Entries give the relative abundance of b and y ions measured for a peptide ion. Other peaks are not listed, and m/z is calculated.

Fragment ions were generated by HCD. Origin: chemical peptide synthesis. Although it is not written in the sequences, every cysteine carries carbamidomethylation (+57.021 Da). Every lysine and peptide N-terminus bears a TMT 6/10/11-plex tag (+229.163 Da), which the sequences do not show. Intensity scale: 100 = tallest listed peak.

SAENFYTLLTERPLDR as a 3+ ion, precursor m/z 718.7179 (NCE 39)
175.119	100	y1
290.146	3	y2
317.202	10	b1
328.696	19	y5++
388.239	9	b2
393.217	2	y6++
403.230	2	y3
443.741	2	y7++
500.283	32	y4
517.282	20	b3
556.825	4	y9++
607.349	3	y10++
631.325	49	b4
656.384	2	y5
688.880	4	y11++
762.414	3	y12++
778.393	45	b5
819.436	7	y13++
827.936	6	b12++
883.957	2	y14++
886.474	2	y7
919.476	6	y15++
933.004	1	b14++
941.457	11	b6
990.517	33	b15++
1042.504	12	b7
1155.588	5	b8
1268.672	2	b9

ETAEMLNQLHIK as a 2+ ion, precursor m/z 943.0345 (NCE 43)
359.213	43	b1
376.276	81	y1
460.260	34	b2
489.360	56	y2
531.298	25	b3
626.419	46	y3
660.340	100	b4
739.503	15	y4
791.381	78	b5
904.465	37	b6
981.604	9	y6
1018.508	34	b7
1146.566	27	b8
1259.650	12	b9

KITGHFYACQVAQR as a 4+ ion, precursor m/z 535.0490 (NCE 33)
175.119	8	y1
303.178	3	y2
332.552	14	b5+++
374.215	18	y3
381.190	3	y6++
381.574	16	b6+++
401.284	2	b3++
429.794	17	b4++
435.929	11	b7+++
459.608	10	b8+++
473.283	18	y4
498.324	100	b5++
512.951	2	b9+++
555.638	3	b10+++
571.858	30	b6++
601.342	15	y5
653.390	11	b7++
688.908	10	b8++
761.372	17	y6
768.924	2	b9++
832.409	20	y7
832.953	1	b10++
858.581	2	b4
995.473	6	y8

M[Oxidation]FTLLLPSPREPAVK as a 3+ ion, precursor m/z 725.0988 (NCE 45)
322.221	3	y4++
376.276	76	y1
377.206	12	b1
475.344	30	y2
513.319	15	y7++
524.274	5	b2
546.381	16	y3
556.835	2	y8++
605.361	24	y9++
625.322	11	b3
643.434	100	y4
661.903	6	y10++
718.445	8	y11++
738.406	18	b4
772.477	16	y5
774.987	25	y12++
825.511	3	y13++
851.490	15	b5
899.045	6	y14++
928.578	1	y6
964.574	3	b6
1025.630	7	y7
1112.662	3	y8
1148.659	3	b8
1209.715	40	y9
1322.799	10	y10
1435.883	6	y11
1548.968	4	y12
1650.015	2	y13
1798.013	9	b14

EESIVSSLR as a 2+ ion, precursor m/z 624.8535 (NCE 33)
175.119	100	y1
288.203	9	y2
359.213	36	b1
462.267	9	y4
488.255	45	b2
561.336	18	y5
575.287	36	b3
674.420	18	y6
688.371	100	b4
761.452	45	y7
787.440	73	b5
874.472	45	b6
890.494	55	y8
961.504	45	b7
1074.588	27	b8